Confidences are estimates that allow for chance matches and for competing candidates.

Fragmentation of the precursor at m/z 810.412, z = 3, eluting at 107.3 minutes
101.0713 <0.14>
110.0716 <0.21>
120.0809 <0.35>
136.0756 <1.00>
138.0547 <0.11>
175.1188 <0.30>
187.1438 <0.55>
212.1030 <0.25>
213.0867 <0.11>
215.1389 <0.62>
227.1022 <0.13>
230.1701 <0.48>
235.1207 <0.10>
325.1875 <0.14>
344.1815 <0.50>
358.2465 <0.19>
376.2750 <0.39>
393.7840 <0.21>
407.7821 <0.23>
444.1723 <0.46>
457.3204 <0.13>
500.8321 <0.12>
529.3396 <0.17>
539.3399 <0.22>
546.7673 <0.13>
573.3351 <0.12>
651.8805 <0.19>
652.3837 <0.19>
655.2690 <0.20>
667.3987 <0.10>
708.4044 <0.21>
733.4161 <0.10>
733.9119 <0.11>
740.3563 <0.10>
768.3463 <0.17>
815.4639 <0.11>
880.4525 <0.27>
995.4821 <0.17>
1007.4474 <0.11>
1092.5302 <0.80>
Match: TLEIPGSSDPNIIPDGDFSSLVR
Probability correct: 0.90
Modifications: none | Molecular formula: C106H169N27O38 | Calculated monoisotopic mass: 2428.2122 Da | Matched intensity: 44% | Backbone bonds with an ion: 7 of 22 | Residues the ladder does not order: T1-L2, I4-I13, G16-D17, F18-V22
Peak identities:
101.0713 <0.14> ?
110.0716 <0.21> ?
120.0809 <0.35> F immonium
136.0756 <1.00> ?
138.0547 <0.11> ?
175.1188 <0.30> y1
187.1438 <0.55> a2
212.1030 <0.25> ?
213.0867 <0.11> ?
215.1389 <0.62> b2
227.1022 <0.13> ?
230.1701 <0.48> ?
235.1207 <0.10> ?
325.1875 <0.14> int. PNI
344.1815 <0.50> b3
358.2465 <0.19> ?
376.2750 <0.39> ?
393.7840 <0.21> ?
407.7821 <0.23> ?
444.1723 <0.46> int. PGSSD
457.3204 <0.13> ?
500.8321 <0.12> ?
529.3396 <0.17> ?
539.3399 <0.22> ?
546.7673 <0.13> y10 2+
573.3351 <0.12> ?
651.8805 <0.19> ?
652.3837 <0.19> ?
655.2690 <0.20> ?
667.3987 <0.10> ?
708.4044 <0.21> y6
733.4161 <0.10> ?
733.9119 <0.11> ?
740.3563 <0.10> ?
768.3463 <0.17> ?
815.4639 <0.11> ?
880.4525 <0.27> y8
995.4821 <0.17> y9
1007.4474 <0.11> ?
1092.5302 <0.80> y10

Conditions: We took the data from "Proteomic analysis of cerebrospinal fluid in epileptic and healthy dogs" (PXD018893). Sampled organism(s): Canis lupus familiaris. The sample: material: cerebrospinal fluid. The digestion used trypsin. The instrument in this experiment was Q Exactive Plus.